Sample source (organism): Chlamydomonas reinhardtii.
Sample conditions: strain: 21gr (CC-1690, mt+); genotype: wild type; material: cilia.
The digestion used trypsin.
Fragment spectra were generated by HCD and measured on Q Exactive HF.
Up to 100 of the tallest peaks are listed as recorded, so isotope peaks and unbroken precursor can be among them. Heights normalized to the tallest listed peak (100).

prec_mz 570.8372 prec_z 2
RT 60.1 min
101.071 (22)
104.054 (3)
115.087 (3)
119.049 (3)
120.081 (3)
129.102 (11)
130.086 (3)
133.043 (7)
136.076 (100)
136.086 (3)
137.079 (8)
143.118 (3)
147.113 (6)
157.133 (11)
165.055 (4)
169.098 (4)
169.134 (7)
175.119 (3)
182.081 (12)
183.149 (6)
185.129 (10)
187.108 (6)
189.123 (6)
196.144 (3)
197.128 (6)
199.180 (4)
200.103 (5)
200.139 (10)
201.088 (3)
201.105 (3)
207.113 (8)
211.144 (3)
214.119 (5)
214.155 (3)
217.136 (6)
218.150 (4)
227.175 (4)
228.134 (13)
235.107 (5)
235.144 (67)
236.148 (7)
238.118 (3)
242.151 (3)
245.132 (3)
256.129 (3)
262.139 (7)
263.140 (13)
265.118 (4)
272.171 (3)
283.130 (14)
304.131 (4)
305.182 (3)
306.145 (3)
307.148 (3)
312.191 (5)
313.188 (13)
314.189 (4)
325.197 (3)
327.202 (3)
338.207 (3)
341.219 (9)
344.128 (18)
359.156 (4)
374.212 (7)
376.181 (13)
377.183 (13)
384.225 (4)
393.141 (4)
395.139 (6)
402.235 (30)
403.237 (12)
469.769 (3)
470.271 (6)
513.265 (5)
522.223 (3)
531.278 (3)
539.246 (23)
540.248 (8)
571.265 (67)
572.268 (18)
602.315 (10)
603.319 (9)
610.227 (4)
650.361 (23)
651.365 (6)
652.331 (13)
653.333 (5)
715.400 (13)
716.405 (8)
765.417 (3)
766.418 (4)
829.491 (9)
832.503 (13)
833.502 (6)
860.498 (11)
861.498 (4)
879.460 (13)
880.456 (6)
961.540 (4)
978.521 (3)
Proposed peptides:
#1 LAQLLAEPSAK | firm, 99%
PTMs: none; Molecular formula: C51H89N13O16; Mass error: +4.2 ppm
Identified fragments:
147.113 → y1
218.150 → y2
305.182 → y3
402.235 → y4
531.278 → y5
602.315 → y6
715.400 → y7
185.129 → b2
313.188 → b3
129.102 → y1-H2O
130.086 → y1-NH3
200.139 → y2-H2O
384.225 → y4-H2O
513.265 → y5-H2O
469.769 → y9-H2O^2
157.133 → a2
101.071 → immonium Q
314.189 → b3+i
403.237 → y4+i
716.405 → y7+i
Likely interfering peptide: YVNLIYNDK (2+, m/z 571.30): y2 262.139, b2 263.140, y3 376.181, b3 377.183, y4 539.246, y5 652.331, y6 765.417, b6 766.418, y7 879.460, b7 880.456, y8 978.521